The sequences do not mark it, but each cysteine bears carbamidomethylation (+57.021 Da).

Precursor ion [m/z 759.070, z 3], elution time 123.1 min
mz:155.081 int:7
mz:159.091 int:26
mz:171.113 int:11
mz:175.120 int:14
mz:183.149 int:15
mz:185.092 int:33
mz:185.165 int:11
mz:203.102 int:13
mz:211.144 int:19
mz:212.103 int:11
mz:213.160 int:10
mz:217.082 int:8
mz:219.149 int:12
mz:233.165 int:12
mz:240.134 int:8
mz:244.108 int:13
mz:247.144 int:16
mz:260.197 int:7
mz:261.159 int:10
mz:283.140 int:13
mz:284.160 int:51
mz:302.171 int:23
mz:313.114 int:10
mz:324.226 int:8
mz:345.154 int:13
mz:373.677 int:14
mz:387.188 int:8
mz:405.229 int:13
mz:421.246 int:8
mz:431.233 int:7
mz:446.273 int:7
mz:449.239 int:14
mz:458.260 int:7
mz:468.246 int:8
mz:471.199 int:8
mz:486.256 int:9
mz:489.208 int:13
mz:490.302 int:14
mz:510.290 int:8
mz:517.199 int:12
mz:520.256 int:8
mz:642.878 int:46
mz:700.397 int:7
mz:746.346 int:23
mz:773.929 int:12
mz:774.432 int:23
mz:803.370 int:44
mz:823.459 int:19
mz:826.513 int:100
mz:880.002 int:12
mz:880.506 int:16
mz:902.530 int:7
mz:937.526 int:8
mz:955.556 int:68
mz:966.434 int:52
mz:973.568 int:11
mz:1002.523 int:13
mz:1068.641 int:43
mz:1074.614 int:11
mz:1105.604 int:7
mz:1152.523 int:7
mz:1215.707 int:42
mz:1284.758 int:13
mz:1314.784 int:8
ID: GDTGWIVFDPLTAKETAAAALK 90%
Modifications: none
Calculated monoisotopic mass: 2274.1896 Da
Cleavages seen: 10 of 21
Peak assignments:
- 159.091: W immonium
- 260.197: y2
- 313.114: b4-H2O
- 345.154: int TGW
- 489.208: a5
- 517.199: b5
- 642.878: y13++
- 700.397: y14++
- 773.929: y15++
- 774.432: y8
- 823.459: y16++
- 880.002: y17++
- 880.506: y17++ M+1
- 902.530: y9
- 955.556: y10-H2O
- 973.568: y10
- 1074.614: y11
- 1284.758: y13
Likely interfering peptide: TTVFIEPVALALSR/2 at m/z 758.94, with y1 175.120, b2 203.102, b3 302.171, y4 446.273, b4 449.239, y8 826.513, y10 1068.641, y11 1215.707, y12 1314.784

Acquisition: The study covers Alteromonas macleodii and Ruegeria pomeroyi DSS-3. Experimental condition: strain: DSS-3; material: cells; medium: acetate. Protease: trypsin. The measurements were made on Orbitrap Fusion.